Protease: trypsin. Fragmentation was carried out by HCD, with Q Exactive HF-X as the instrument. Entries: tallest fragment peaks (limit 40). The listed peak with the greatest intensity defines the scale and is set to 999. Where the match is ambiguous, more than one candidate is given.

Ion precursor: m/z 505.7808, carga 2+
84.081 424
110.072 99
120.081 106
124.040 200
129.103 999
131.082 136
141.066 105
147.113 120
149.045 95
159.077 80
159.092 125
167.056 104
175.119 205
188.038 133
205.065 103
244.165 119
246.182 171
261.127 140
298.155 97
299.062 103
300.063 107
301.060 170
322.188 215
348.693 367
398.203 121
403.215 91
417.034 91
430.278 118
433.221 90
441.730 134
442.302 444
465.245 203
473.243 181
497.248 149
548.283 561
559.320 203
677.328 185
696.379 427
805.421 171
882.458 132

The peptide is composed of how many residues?
Length: 8 residues.

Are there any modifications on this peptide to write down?
No, there is none to report.

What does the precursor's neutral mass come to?
Neutral mass: 1009.547 Da; formula: (m/z − 1.00728) × 2.

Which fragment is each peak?
y1 175.119
y4 430.278
y5 559.320
y6 696.379
y6^2 348.693
y7 882.458
y7^2 441.730
y7-NH3^2 433.221
b2-NH3 298.155
imm. K-NH3 84.081
imm. H 110.072
imm. W 159.092

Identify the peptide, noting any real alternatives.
{"KWHELAAR": 0.99}

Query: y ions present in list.
y1, y4, y5, y6 and y7.

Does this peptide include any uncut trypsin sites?
1 missed: after K1.

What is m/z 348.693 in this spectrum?
The ion observed at m/z 348.693 is y6^2. It represents the last 6 residues (HELAAR), charge 2+.

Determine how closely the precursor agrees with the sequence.
Theoretical m/z 505.7802; mass error +1.3 ppm.